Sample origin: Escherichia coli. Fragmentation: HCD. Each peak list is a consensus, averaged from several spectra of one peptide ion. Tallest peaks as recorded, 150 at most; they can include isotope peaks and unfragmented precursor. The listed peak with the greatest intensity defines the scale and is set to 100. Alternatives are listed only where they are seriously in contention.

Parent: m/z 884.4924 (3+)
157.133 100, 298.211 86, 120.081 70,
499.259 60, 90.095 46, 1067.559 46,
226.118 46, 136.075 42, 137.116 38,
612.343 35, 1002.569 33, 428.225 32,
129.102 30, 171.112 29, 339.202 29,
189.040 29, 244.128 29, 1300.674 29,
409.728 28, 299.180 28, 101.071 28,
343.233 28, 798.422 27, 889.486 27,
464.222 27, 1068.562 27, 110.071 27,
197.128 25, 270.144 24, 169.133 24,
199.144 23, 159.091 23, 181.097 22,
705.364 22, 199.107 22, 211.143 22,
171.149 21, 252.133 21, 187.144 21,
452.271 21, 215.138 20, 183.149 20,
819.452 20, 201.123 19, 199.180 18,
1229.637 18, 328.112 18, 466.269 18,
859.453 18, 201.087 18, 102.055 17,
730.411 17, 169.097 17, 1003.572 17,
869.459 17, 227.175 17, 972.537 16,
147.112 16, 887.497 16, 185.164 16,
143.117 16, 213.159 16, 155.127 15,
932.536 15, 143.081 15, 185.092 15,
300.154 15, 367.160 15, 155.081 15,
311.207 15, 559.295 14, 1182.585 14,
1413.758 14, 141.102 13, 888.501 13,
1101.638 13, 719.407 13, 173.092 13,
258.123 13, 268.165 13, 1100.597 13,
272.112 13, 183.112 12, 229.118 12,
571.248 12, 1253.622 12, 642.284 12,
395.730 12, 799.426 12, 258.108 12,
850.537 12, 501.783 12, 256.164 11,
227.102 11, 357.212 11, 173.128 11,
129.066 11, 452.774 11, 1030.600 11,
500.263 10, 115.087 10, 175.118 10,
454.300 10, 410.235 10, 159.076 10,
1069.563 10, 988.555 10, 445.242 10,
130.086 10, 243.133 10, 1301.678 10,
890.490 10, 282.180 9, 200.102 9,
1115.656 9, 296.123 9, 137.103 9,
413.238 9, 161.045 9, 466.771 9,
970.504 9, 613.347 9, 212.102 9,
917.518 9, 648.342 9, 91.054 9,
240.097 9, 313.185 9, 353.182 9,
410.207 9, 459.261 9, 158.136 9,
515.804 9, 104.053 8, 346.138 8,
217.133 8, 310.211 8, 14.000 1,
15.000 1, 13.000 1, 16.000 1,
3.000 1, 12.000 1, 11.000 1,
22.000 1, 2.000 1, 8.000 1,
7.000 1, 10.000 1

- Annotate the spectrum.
  101.07 Q immonium | 102.06 E immonium | 137.12 y(1)-H2O | 155.13 y(1) | 157.13 a(2) | 158.14 a(2) M+1 | 159.09 W immonium | 240.10 internal AEG-H2O | 252.13 internal PTA-H2O | 256.16 internal AIA | 258.11 internal AEG | 270.14 internal PTA | 282.18 b(3) | 299.18 y(3) | 300.15 internal IAD | 328.11 internal PDD | 410.21 y(4)-H2O | 428.23 y(4) | 445.24 b(8)^2+ | 454.30 internal QLIV | 464.22 internal PDDK(+8) | 499.26 y(5) | 500.26 y(5) M+1 | 501.78 b(9)^2+ | 612.34 y(6) | 613.35 y(6) M+1 | 648.34 b(6) | 705.36 internal PDDK(+8)LQ | 798.42 y(7) | 799.43 y(7) M+1 | 869.46 y(8) | 889.49 b(8) | 890.49 b(8) M+1 | 970.50 y(9) | 1002.57 b(9) | 1003.57 b(9) M+1 | 1067.56 y(10) | 1068.56 y(10) M+1 | 1069.56 y(10) M+2 | 1115.66 b(10) | 1182.59 y(11) | 1253.62 y(12)

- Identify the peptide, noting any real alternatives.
  ALPDDK(+8)LQLIVAIADPTAWIAEGSK(+8), very strong, 98%

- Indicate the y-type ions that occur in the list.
  y1, y3, y4, y5, y6, y7, y8, y9, y10, y11 and y12.